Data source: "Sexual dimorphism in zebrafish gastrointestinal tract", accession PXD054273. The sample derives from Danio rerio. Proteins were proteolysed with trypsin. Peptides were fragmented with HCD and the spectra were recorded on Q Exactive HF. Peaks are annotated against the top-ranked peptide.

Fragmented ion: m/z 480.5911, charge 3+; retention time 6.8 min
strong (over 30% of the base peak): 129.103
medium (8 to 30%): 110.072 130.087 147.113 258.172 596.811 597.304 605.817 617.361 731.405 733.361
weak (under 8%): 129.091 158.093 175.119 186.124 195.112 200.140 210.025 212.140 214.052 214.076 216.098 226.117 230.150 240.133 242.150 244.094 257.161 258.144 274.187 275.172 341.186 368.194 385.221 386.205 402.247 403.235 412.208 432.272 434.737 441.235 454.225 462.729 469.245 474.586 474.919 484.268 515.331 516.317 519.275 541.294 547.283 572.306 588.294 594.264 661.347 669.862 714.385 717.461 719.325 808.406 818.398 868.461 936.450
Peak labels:
mz,ion
110.072,immonium H
129.103,y1-H2O
130.087,y1-NH3
147.113,y1
212.140,b2-H2O
216.098,int NT
230.150,b2
242.150,int LQ
244.094,int EN
257.161,y2-H2O
258.144,y2-NH3
275.172,y2
341.186,b3-H2O
385.221,y3-H2O
386.205,y3-NH3
403.235,y3
412.208,b7++
434.737,y7++
462.729,b8++
474.586,p-H2O+++
474.919,p-NH3+++
484.268,y8++
516.317,y4
519.275,b9++
541.294,y9++
572.306,b5
596.811,y10-H2O++
597.304,y10-NH3++
605.817,y10++
617.361,y5
661.347,y11-NH3++
669.862,y11++
714.385,y6-NH3
731.405,y6
868.461,y7
Top candidate: TKENVHNTLQQK (prob. 0.99)
Mods: none; Monoisotopic mass: 1438.7528 Da; Error: -1.0 ppm; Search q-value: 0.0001; Protein match: Apolipoprotein Ea (apoea, Q503V2); Residues: 232-243; Taxon: Danio rerio; Precursor neutral mass: 1438.751 Da; Residues the ladder does not order: none